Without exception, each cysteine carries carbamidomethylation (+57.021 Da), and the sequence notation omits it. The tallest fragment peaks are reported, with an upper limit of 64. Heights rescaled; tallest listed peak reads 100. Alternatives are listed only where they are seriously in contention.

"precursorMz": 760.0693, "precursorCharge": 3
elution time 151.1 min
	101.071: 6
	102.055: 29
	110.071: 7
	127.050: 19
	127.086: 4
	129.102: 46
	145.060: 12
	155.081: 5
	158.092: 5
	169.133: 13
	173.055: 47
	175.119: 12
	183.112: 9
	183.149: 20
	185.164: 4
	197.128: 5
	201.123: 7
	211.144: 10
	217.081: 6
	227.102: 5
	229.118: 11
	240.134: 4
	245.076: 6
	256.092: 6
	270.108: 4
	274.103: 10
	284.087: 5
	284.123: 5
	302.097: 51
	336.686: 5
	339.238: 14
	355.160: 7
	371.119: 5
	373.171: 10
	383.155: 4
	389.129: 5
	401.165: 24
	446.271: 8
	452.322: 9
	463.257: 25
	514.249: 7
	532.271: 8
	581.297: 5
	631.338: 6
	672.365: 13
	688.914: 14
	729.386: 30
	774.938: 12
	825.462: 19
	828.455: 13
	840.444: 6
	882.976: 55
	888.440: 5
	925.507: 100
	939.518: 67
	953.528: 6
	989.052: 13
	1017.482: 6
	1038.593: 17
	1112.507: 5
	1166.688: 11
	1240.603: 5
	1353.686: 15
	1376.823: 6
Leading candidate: GDEVIDTGDPIKIPVGPETLGR - confident, 99%
Mods: none | Elemental formula: C99H164N26O35 | Calculated monoisotopic mass: 2277.1852 Da | Precursor mass error: +0.4 ppm | Explained intensity: 83% | Bond coverage: 15 of 21 | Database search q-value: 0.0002 | Protein match: ATP synthase subunit beta (bma-atp-2, A0A0H5SQ34) | Protein's organism: Brugia malayi | Observed mass: 2277.186 Da | Stretches of unproven order: G1-D2, G8-D9, P10-I11, P17-E18, T19-G21
Interpreted peaks: 102.055 = imm(E); 127.086 = GP-CO internal; 145.060 = a2; 155.081 = GP internal; 158.092 = y1-NH3; 169.133 = PV-CO internal; 173.055 = b2; 175.119 = y1; 183.149 = PI-CO internal; 197.128 = PV internal; 201.123 = EV-CO internal; 211.144 = PI internal; 217.081 = DT internal; 227.102 = PE internal; 229.118 = EV internal; 245.076 = DE internal; 270.108 = GDP internal; 274.103 = a3; 284.087 = b3-H2O; 284.123 = GPE internal; 302.097 = b3; 336.686 = y6^2; 339.238 = PIK internal; 373.171 = a4; 383.155 = b4-H2O; 389.129 = DTGD internal; 401.165 = b4; 446.271 = y4; 452.322 = PIKI internal; 463.257 = y9^2; 514.249 = b5; 672.365 = y6; 688.914 = y13^2; 729.386 = y7; 774.938 = y15^2; 825.462 = y16^2; 828.455 = y8; 882.976 = y17^2; 925.507 = y9; 939.518 = y18^2; 989.052 = y19^2; 1038.593 = y10; 1112.507 = b11; 1166.688 = y11; 1240.603 = b12; 1353.686 = b13; 1376.823 = y13
Likely co-fragmented peptide: EKPIHLAGDEAVEEQVIEDR (3+), giving 532.271 = y4; 631.338 = y5; 888.440 = y7; 1017.482 = y8

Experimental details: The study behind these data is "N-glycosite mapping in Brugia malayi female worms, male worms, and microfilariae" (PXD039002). In terms of species, the sample is from Brugia malayi. Conditions of this sample: material: whole worms; time: adult male; treatment: PNGase F deglycosylation in 18O water; extract: total tryptic peptides (no enrichment). The protein sample was treated with trypsin for digestion. Instrument = Q Exactive.